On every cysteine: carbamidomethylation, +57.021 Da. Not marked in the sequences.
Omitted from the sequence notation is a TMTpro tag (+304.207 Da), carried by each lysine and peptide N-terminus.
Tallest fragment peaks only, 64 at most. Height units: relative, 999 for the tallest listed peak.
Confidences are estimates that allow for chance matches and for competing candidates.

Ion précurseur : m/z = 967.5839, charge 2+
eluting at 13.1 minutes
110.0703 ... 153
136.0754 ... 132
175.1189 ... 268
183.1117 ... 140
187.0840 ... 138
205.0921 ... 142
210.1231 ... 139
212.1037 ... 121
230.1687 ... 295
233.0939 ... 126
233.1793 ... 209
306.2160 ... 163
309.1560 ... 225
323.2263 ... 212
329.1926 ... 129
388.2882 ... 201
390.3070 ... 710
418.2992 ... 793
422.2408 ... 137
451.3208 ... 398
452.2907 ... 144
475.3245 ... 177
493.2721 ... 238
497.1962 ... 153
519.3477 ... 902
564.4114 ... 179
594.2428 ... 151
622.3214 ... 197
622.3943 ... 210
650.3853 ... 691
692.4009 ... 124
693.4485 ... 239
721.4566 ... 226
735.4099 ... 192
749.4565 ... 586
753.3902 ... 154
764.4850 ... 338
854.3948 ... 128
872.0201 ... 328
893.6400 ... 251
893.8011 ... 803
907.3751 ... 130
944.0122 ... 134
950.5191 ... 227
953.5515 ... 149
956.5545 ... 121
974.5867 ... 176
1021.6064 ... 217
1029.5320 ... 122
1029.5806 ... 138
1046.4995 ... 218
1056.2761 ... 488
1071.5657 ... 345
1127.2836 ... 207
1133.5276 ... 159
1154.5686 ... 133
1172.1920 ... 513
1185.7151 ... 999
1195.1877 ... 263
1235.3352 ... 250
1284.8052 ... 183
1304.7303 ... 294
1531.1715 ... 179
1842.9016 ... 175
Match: LTMVPPNIAELK
Reliability: confident, 99%
Monoisotopic mass: 1933.1568 Da | Precursor error: -1.8 ppm | Matched intensity: 40% | Bonds covered: 7 of 11 | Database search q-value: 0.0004 | Protein match: Ras suppressor protein 1 (RSU1, Q15404)
Peak annotations:
internal PPN 309.1560
a1 390.3070
b1 418.2992
internal PPNI 422.2408
y1 451.3208
b2 519.3477
internal PPNIAE 622.3214
a3 622.3943
b3 650.3853
y3 693.4485
a4 721.4566
b4 749.4565
y4 764.4850
y6-NH3 974.5867
y8 1185.7151

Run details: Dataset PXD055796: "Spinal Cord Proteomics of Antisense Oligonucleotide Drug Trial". This one is from Homo sapiens. Sample details: run type: fraction series; material: spinal cord tissue; extract: high-pH reversed-phase peptide fraction; fraction: 28. Digestion: trypsin. MS/MS on Orbitrap Astral, fragmentation by HCD.